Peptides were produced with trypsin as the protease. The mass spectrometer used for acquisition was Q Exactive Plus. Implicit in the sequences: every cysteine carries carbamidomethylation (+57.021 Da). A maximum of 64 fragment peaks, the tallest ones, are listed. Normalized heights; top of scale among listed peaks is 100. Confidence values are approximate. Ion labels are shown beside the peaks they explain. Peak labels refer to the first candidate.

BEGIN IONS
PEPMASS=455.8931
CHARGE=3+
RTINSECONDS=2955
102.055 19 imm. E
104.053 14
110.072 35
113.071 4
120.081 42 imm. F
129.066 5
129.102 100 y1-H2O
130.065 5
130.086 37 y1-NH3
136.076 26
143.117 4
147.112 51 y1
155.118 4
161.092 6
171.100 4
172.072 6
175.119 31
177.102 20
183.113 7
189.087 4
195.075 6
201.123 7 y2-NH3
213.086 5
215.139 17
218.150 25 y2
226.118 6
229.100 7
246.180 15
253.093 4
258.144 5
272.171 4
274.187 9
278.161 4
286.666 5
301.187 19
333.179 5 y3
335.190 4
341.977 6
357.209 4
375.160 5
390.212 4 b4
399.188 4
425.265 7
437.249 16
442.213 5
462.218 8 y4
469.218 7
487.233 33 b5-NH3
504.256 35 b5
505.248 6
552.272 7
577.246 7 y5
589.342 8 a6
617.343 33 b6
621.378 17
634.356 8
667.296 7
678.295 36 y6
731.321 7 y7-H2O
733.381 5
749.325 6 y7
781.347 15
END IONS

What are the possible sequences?
#1 KGFGNIATN[+0.9840]EDAK	99%

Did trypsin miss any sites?
Total missed: 1 (after K1).

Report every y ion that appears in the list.
y1, y2, y3, y4, y5, y6 and y7.

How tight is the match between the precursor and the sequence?
Calculation gives m/z 455.8930, hence an error of +0.2 ppm.